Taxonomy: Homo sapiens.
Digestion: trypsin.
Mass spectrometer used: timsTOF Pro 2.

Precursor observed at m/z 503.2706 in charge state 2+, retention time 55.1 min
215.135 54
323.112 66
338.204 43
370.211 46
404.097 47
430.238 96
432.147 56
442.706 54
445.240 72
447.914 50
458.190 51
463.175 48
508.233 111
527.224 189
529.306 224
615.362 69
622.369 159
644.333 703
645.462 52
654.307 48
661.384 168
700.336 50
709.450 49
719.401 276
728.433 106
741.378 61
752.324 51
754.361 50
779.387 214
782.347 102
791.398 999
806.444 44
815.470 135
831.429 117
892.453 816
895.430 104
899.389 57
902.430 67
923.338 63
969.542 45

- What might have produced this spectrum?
  ITFDVAPSR
Probability correct: 0.99

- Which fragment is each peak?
  b2+ (215.135), y4+ (430.238), y5+ (529.306), y6+ (644.333), y7+ (791.398), b8+ (831.429), y8+ (892.453)
Another precursor seems to contribute: HEM[Oxidation]LPASLIQAQR (3+), giving b4+ (527.224), y6+ (728.433), b7+ (782.347), y7+ (815.470), b8+ (895.430)